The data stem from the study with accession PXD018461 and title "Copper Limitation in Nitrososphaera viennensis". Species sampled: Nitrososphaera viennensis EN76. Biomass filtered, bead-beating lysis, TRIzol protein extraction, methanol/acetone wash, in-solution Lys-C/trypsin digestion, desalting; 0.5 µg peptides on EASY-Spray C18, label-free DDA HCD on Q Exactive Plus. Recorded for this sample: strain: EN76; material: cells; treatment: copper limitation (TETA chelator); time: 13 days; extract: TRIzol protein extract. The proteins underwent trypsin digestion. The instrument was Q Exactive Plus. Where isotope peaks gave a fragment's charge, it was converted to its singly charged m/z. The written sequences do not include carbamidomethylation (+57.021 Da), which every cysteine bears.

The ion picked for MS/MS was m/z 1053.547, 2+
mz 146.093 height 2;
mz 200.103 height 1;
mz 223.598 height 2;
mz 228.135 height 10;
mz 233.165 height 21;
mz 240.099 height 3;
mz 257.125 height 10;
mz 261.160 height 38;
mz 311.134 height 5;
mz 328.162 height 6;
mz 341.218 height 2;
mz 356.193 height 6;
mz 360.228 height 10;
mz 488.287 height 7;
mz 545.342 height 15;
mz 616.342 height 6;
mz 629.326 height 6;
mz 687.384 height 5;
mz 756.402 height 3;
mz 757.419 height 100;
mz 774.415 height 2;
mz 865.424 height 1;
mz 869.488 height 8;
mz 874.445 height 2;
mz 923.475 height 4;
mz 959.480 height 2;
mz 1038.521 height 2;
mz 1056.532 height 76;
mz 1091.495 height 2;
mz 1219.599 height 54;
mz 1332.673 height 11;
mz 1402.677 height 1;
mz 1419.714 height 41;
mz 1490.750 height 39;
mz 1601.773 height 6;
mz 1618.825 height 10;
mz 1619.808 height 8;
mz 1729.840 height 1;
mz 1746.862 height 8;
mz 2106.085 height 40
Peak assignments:
mz,ion
545.342,y4
757.419,y6
959.480,y8
1056.532,y9
1219.599,y10
1332.673,y11
1419.714,y12
1490.750,y13
1618.825,y14
1746.862,y15
923.475,y16²⁺
261.160,b2
360.228,b3
488.287,b4
616.342,b5
687.384,b6
774.415,b7
1038.521,y9-H2O
1402.677,y12-NH3
1601.773,y14-NH3
1729.840,y15-NH3
865.424,y15-NH3²⁺
756.402,b7-H2O
869.488,b8-H2O
233.165,a2
2106.085,parent
200.103,int(QA)
228.135,int(VQ)
257.125,int(QQ)
328.162,int(QQA)
341.218,int(LVQ)
356.193,int(VQQ)
Proposed peptide: FLVQQASIYPSDPDRLEK (confidence 0.99)
PTMs: none
Chemical formula: C95H148N24O30
Calculated mass: 2105.0793 Da
Explained intensity: 95%
Backbone bonds with an ion: 11 of 17
Protein: Lysine--tRNA ligase (lysS, A0A060HGF0)
Position in protein: 401-418
Stretches of unproven order: F1-L2, S11-D12, P13-D14, R15-K18